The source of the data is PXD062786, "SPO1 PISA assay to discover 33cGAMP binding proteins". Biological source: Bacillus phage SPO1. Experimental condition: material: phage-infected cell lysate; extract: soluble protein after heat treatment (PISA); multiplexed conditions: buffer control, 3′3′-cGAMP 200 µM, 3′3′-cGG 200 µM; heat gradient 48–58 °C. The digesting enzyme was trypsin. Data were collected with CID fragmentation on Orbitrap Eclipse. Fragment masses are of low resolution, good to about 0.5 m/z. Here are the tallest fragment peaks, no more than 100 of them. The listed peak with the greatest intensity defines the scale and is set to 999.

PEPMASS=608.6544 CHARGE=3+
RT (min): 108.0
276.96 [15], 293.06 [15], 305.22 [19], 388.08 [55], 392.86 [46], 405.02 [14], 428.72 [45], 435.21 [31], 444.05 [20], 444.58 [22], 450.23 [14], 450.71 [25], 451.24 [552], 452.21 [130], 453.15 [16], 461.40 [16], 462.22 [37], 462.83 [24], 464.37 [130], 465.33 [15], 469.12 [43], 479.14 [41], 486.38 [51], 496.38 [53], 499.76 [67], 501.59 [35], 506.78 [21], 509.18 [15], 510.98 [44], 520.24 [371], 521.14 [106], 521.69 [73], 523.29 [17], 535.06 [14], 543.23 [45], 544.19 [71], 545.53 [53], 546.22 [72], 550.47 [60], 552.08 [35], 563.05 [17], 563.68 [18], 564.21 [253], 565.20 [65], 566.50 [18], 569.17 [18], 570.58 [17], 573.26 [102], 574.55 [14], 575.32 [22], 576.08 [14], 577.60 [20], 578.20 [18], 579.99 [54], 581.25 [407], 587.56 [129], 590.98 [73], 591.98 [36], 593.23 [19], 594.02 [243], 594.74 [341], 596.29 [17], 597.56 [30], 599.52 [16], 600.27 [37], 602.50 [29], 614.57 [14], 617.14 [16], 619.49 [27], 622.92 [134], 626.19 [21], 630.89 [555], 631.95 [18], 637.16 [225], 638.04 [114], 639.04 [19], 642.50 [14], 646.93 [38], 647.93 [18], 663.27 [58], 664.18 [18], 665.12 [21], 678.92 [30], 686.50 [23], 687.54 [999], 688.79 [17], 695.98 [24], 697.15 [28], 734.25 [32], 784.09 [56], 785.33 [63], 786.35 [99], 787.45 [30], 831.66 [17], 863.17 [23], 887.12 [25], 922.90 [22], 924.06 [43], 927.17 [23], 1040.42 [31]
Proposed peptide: (tmtpro)-EM(ox)GAM(ox)ALFGEK(tmtpro) 98%
Calculated mass: 1822.9454 Da
Precursor error: -2.2 ppm
Matched intensity: 40%
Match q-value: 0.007
Observed mass: 1822.941 Da
Fragment assignments:
y1 451.24
y1 iso1 452.21
b6++ 464.37
b2 581.25
b8++ 594.74
b9++ 622.92
y3 637.16
b10++ 687.54
b6 927.17
b7 1040.42